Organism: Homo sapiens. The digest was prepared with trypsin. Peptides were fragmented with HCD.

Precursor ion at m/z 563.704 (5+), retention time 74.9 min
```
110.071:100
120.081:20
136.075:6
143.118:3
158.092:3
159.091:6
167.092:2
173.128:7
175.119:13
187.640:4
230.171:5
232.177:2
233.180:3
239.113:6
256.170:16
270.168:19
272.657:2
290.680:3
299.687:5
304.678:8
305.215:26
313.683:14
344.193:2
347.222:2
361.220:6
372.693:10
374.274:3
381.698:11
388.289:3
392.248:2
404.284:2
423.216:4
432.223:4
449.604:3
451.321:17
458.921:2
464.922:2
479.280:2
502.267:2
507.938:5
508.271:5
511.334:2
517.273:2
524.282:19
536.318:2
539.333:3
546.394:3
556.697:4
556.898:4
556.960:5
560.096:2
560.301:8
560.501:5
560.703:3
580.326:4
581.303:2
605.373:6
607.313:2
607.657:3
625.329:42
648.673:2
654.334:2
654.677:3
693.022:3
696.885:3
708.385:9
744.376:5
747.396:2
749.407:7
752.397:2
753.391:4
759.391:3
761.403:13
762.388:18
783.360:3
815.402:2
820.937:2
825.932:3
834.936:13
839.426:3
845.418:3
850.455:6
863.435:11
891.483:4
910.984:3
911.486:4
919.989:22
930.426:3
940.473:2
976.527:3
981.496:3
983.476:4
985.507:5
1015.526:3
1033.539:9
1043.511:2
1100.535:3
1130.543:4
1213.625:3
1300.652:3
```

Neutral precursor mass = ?
The calculation (m/z − 1.00728) × 5 returns 2813.484 Da.

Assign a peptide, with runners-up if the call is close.
(+304.21)-PHSLDGLRPDEFLGLTHTYSVR (firm, 99%)

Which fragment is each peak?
{"H immonium": 110.071, "F immonium": 120.081, "Y immonium": 136.075, "y1-NH3": 158.092, "y1": 175.119, "TH internal": 239.113, "b2++": 270.168, "b3-H2O++": 304.678, "cleaved tag": 305.215, "b3++": 313.683, "y3-NH3": 344.193, "y3": 361.220, "y6-H2O++": 372.693, "a1": 374.274, "y6++": 381.698, "y7-H2O++": 423.216, "y7++": 432.223, "b10+++": 464.922, "b11+++": 507.938, "y9-H2O++": 508.271, "a2": 511.334, "y9++": 517.273, "y4": 524.282, "b2": 539.333, "b12+++": 556.960, "prec-H2O^5": 560.096, "prec-NH3^5": 560.301, "prec-NH3^5 M+1": 560.501, "prec-NH3^5 M+2": 560.703, "y5-H2O": 607.313, "y5": 625.329, "b10++": 696.885, "y6-H2O": 744.376, "b11-H2O++": 752.397, "y20+++": 759.391, "b11++": 761.403, "y6": 762.388, "b12-H2O++": 825.932, "b12++": 834.936, "y7-H2O": 845.418, "y7": 863.435, "b13++": 891.483, "b14-H2O++": 910.984, "b6": 911.486, "b14++": 919.989, "y8": 976.527, "y9-H2O": 1015.526, "y9": 1033.539}

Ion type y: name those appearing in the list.
y1, y3, y4, y5, y6, y7, y8, y9 and y20.

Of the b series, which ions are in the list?
b2, b3, b6, b10, b11, b12, b13 and b14.